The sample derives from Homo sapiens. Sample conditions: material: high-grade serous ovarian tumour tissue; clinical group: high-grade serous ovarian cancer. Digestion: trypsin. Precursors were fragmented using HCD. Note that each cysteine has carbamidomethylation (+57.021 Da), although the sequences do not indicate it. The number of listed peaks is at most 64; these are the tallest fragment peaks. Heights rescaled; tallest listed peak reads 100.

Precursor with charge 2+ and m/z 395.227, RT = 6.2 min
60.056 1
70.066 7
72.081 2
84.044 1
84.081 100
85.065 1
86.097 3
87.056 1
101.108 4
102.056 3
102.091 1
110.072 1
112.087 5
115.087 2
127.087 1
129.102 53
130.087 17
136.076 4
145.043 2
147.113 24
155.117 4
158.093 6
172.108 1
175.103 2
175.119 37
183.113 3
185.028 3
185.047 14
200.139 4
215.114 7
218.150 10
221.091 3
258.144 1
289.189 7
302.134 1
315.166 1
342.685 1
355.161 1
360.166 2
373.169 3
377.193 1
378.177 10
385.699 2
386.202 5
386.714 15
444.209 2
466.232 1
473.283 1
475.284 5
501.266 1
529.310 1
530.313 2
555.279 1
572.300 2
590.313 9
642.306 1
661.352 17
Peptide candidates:
1. KADSVAAK	99%
Matched intensity: 67%; Protein's organism: Homo sapiens; Precursor neutral mass: 788.439 Da
Fragment ions: imm(V) (72.081), imm(K-17) (84.081), a1 (101.108), y1-18 (129.102), y1-17 (130.087), y1 (147.113), b2-17 (183.113), b2 (200.139), y2 (218.150), internal SVA (258.144), y3 (289.189), internal DSV (302.134), b3 (315.166), internal ADSV (373.169), prec-17(2+) (386.714), y5 (475.284), b5 (501.266), b6-17 (555.279), b6 (572.300), y6 (590.313), y7 (661.352)